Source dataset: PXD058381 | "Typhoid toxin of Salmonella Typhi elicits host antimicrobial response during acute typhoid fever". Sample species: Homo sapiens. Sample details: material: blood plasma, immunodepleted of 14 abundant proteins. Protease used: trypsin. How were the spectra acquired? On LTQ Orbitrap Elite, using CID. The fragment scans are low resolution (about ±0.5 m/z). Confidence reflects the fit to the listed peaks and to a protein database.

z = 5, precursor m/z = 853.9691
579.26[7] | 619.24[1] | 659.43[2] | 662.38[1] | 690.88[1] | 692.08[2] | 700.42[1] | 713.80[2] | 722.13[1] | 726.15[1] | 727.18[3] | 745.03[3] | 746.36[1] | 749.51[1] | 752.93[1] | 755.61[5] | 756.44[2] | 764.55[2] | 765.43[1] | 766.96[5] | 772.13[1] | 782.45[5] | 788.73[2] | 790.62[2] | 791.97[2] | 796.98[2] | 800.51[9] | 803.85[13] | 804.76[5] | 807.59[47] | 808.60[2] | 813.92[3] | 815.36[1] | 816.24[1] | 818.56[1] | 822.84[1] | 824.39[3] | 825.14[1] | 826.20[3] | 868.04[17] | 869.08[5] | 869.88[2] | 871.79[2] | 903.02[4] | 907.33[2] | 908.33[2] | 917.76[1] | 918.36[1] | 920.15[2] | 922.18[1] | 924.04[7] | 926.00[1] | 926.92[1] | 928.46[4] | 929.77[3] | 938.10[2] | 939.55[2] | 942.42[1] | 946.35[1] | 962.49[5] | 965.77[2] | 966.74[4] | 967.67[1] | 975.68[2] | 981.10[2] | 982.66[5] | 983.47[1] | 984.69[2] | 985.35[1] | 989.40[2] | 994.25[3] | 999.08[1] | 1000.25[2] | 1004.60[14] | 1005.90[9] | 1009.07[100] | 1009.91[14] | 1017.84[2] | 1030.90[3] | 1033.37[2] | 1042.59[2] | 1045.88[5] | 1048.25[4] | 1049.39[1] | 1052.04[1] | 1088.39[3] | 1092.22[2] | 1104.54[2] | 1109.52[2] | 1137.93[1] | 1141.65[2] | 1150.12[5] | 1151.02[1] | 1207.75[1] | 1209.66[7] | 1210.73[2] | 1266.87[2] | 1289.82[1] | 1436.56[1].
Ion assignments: b21-H2O+++ = 800.51, b8-H2O = 807.59, b8-H2O iso1 = 808.60, y14++ = 868.04, y8 = 1009.07, y8 iso1 = 1009.91, y18++ = 1088.39
Assignment: FSPATHPSEGLEEN[Deamidated]YC[Carbamidomethyl]RNPDNDPQGPWC[Carbamidomethyl]YTTDPEKR
Assignment confidence: unlikely
Also possible: FSPATHPSEGLEENYC[Carbamidomethyl]RN[Deamidated]PDNDPQGPWC[Carbamidomethyl]YTTDPEKR (unlikely); FSPATHPSEGLEENYC[Carbamidomethyl]RNPDNDPQGPWC[Carbamidomethyl]YTTDPEKR isolated at M+1 (unlikely)
Observed mass: 4264.809 Da